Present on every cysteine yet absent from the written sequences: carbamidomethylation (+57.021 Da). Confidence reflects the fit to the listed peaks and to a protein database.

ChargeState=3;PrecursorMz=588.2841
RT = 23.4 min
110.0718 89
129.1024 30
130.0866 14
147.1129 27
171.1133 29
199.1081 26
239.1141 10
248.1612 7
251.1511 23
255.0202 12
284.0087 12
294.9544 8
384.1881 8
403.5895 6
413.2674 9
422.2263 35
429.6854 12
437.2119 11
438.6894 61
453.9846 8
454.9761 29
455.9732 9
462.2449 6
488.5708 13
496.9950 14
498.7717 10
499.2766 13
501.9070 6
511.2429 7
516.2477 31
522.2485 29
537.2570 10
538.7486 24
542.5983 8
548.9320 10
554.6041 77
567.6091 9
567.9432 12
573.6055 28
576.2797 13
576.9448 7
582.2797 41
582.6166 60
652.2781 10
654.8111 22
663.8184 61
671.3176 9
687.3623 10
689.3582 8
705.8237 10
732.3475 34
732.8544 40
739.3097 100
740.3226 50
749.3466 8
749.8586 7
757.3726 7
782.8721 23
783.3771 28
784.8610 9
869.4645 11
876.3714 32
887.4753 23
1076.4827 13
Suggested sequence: TPTHHLSLHSDDSSTK (secure, 99%)
Modified residues: none
Calculated monoisotopic mass: 1761.8282 Da
Precursor error: +1.3 ppm
Share of listed intensity explained: 75%
Backbone bonds with an ion: 12 of 15
Protein match: Cerebral cavernous malformations 2 protein (CCM2, Q9BSQ5)
Taxon: Homo sapiens
Order not shown by the fragments: H5-L6, S7-L8
Ion assignments: 110.0718 is imm(H), 129.1024 is y1-H2O, 130.0866 is y1-NH3, 147.1129 is y1, 171.1133 is a2, 199.1081 is b2, 239.1141 is int(TH), 248.1612 is y2, 251.1511 is int(HL), 422.2263 is y4, 429.6854 is y8-H2O++, 437.2119 is b4, 438.6894 is y8++, 488.5708 is y13+++, 522.2485 is y14+++, 537.2570 is y5, 538.7486 is y10++, 554.6041 is y15+++, 582.2797 is precursor-H2O+++, 582.6166 is precursor-NH3+++, 652.2781 is y6, 654.8111 is y12-H2O++, 663.8184 is y12++, 671.3176 is b12++, 687.3623 is b6, 705.8237 is b13-H2O++, 732.3475 is y13++, 732.8544 is y13++ isotope, 739.3097 is y7, 749.3466 is b14-H2O++, 782.8721 is y14++, 783.3771 is y14++ isotope, 869.4645 is b8-H2O, 876.3714 is y8, 887.4753 is b8, 1076.4827 is y10

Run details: The sample was taken from Homo sapiens. Method used for fragmentation: HCD.